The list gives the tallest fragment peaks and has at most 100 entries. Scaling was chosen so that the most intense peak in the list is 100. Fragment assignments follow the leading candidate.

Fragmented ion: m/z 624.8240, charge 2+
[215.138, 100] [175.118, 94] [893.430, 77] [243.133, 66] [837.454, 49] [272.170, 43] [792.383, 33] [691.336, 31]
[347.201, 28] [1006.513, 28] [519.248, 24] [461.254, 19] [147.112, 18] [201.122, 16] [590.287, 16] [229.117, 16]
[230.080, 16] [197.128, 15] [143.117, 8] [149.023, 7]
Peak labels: 175.12 (y1 +R); 347.20 (y3 +AT); 519.25 (y5 +GD); 590.29 (y6 +A); 691.34 (y7 +T); 792.38 (y8 +T); 893.43 (y9 +T); 1006.51 (y10 +I); 243.13 (b2 +EI); 215.14 (a2)
Candidate sequences: {"EIITTTAGDATR": "99%"}
Chemical formula: C51H89N15O21
Intensity explained: 71%
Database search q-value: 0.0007
Observed mass: 1247.633 Da
Residues whose order the peaks leave open: E1-I2, G8-D9, A10-T11

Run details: Proteins were cut into peptides with trypsin. What were the spectra measured on? Q Exactive HF.